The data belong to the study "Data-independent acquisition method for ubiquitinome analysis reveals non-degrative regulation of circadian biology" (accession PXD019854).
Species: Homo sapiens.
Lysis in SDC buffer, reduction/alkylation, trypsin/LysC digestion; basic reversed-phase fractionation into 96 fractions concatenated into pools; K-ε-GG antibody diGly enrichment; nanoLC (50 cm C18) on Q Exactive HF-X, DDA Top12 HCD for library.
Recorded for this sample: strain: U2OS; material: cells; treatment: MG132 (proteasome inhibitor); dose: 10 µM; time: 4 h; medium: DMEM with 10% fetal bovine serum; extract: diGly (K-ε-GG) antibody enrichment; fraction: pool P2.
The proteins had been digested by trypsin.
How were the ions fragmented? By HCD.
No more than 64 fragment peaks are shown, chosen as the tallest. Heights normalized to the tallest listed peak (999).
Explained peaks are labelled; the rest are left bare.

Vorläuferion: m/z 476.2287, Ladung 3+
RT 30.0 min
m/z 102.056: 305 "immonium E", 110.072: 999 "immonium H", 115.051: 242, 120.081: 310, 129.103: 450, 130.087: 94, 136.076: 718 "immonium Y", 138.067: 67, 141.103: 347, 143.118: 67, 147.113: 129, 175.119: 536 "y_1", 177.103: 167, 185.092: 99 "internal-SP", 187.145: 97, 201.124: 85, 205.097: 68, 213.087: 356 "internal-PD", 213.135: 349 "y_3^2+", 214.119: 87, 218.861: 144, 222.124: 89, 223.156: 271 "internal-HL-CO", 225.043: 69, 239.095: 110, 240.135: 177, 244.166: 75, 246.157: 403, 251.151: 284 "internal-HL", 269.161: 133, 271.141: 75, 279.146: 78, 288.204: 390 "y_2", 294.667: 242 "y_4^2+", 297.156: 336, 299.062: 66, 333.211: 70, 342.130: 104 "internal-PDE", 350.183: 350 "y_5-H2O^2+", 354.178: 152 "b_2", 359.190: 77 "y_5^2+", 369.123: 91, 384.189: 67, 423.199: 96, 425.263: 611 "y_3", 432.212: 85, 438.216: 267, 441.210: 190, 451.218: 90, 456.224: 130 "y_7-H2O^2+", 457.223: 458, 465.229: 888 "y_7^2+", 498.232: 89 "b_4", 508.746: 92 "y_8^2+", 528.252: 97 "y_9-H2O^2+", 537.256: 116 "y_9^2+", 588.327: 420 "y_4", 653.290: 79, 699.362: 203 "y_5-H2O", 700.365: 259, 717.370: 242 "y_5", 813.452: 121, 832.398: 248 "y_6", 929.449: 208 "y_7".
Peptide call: (-17.03)-QK(+114.04)GSPDEYHLR
Probability correct: 99%
PTMs: cyclisation to pyroglutamate on the N-terminus and a diglycine remnant of ubiquitin on K2
Theoretical neutral mass: 1425.6637 Da
Precursor mass error: +0.4 ppm
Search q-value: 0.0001
Measured neutral mass: 1425.664 Da